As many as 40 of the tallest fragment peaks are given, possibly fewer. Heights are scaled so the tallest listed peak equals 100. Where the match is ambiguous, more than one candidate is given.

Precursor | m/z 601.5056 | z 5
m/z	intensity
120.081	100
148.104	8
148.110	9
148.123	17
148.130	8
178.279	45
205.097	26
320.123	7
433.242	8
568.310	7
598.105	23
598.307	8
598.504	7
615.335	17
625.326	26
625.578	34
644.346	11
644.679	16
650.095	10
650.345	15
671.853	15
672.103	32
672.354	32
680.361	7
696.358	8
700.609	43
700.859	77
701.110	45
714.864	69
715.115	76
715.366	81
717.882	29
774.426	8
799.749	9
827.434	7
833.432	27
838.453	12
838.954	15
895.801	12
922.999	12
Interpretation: FGDSVTTDHISPAGAIGKDTPAGKYLQEK
Certainty: fairly confident
Calculated mass: 3002.4985 Da
Share of listed intensity explained: 35%
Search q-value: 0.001
Neutral mass: 3002.492 Da
Identified fragments:
imm(F)	120.081
b2	205.097
b3	320.123
y7(2+)	433.242
parent-17(5+)	598.105
parent-17(5+) isotope	598.307
parent-17(5+) 2nd isotope	598.504
y18(3+)	615.335
y11(2+)	625.326
y19(3+)	644.346
y19(3+) isotope	644.679
y5	680.361
y13(2+)	717.882
y14(2+)	774.426
y23(3+)	799.749
y24(3+)	833.432
y16(2+)	838.453
y16(2+) isotope	838.954

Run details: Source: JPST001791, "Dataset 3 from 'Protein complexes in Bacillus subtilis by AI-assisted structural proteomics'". Derived from Bacillus subtilis subsp. subtilis str. 168. Proteins were proteolysed with trypsin. MS used: Orbitrap Fusion Lumos.